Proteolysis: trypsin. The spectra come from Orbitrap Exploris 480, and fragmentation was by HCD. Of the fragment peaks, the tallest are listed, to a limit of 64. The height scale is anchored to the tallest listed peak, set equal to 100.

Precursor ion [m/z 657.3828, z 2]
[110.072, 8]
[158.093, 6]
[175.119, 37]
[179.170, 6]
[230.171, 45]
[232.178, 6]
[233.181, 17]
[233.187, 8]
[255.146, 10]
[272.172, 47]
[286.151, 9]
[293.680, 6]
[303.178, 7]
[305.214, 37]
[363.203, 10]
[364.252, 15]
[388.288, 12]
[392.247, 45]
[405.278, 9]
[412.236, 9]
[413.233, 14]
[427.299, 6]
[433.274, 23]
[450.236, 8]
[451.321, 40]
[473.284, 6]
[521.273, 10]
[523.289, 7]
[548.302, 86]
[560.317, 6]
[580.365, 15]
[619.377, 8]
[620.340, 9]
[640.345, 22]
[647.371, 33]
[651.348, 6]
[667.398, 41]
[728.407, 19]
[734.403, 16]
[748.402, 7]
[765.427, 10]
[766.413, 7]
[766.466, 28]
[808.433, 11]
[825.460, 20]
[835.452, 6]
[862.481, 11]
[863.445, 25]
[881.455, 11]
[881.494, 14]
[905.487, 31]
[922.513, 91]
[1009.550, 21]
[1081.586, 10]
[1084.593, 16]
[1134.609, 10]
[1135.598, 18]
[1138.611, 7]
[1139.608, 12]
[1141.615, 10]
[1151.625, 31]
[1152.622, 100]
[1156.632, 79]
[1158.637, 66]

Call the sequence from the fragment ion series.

The neutral mass of the precursor (m/z 657.3828, 2+) is 1312.751 Da.

y fragments, read from the C-terminus, starting with one water and one proton (19.018):
y1 175.119: +156.101 = R
y2 303.178: +128.059 = Q
y4 473.284: +170.106 = a gap that may be A + V, or G + L/I (this step gives no order)
y5 560.317: +87.033 = S
y7 728.407: +168.090 = a gap that may be A + P (this step gives no order)
y8 825.460: +97.053 = P
y9 922.513: +97.053 = P
The whole peptide (MH+) lies 391.25 above the last y ion, matching S with the terminal +304.21

From these steps alone: (+304.21)-SPP[168.090 Da]S[170.106 Da]QR.

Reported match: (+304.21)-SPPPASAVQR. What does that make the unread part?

168.090: PA, 168.090 by calculation
170.106: AV, 170.106 by calculation
Total: 1312.742 Da calculated, 1312.751 Da from the precursor.

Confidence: 99%
Peak identities: y1-NH3 (158.093), y1 (175.119), y2-NH3 (286.151), y2 (303.178), whole tag (305.214), internal PPPA (363.203), a1 (364.252), b1 (392.247), y8(2+) (413.233), internal PPPAS (450.236), y4 (473.284), internal PPPASA (521.273), internal PPASAV (523.289), y5 (560.317), y7 (728.407), y8-NH3 (808.433), y8 (825.460), y9-NH3 (905.487), y9 (922.513)